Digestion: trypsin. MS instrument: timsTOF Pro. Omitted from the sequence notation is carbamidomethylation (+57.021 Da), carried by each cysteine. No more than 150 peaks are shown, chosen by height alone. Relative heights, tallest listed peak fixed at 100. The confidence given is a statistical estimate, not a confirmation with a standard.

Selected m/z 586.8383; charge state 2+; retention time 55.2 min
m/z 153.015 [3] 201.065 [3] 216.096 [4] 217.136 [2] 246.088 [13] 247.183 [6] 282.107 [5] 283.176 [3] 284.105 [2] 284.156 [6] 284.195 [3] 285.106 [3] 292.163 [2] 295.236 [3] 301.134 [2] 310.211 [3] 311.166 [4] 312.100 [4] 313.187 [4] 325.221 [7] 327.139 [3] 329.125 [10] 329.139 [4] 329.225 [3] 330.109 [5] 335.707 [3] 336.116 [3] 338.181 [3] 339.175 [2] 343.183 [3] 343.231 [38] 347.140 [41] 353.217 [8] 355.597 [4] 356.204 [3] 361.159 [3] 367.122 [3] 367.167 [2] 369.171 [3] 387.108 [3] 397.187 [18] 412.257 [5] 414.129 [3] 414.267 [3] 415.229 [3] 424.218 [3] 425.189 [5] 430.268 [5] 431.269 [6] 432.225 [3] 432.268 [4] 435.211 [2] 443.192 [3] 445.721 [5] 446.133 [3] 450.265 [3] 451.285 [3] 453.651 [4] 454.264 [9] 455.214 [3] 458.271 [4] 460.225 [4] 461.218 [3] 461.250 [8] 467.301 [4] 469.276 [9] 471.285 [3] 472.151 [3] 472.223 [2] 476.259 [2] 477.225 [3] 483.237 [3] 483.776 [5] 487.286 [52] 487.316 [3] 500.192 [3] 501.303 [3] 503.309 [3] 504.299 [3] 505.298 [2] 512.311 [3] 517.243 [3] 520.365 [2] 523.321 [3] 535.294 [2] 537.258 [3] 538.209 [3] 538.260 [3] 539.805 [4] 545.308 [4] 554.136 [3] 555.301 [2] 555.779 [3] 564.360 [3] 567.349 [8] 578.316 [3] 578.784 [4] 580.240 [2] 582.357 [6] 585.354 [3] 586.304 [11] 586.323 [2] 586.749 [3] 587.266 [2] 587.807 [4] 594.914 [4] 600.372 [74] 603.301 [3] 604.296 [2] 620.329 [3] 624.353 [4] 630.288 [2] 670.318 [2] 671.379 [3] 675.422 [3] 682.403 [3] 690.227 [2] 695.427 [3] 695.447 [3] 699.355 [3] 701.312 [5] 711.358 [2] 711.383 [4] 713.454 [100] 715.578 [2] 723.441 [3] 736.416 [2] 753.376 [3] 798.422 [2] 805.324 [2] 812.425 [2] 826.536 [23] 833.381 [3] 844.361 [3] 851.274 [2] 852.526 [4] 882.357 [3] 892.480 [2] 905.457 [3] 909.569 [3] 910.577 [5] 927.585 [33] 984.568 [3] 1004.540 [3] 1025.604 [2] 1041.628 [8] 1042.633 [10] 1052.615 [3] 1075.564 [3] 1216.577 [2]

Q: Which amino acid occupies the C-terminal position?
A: The residue is lysine (K).

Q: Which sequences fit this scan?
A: MNTILLGSPVK [99%]

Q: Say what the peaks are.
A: 343.23 y3, 430.27 y4, 487.29 y5, 600.37 y6, 713.45 y7, 826.54 y8, 927.59 y9, 1041.63 y10, 246.09 b2, 347.14 b3, 460.23 b4, 325.22 y3-H2O, 412.26 y4-H2O, 469.28 y5-H2O, 582.36 y6-H2O, 695.45 y7-H2O, 909.57 y9-H2O, 910.58 y9-NH3, 512.31 y10-H2O²⁺, 329.13 b3-H2O, 330.11 b3-NH3, 443.19 b4-NH3, 555.30 b5-H2O, 812.43 b8-H2O, 432.23 a4, 578.32 parent-NH3²⁺, 216.10 internal NT, 284.20 internal LLG, 1042.63 y10 13C

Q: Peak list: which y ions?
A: y3, y4, y5, y6, y7, y8, y9 and y10.

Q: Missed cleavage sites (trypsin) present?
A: Zero.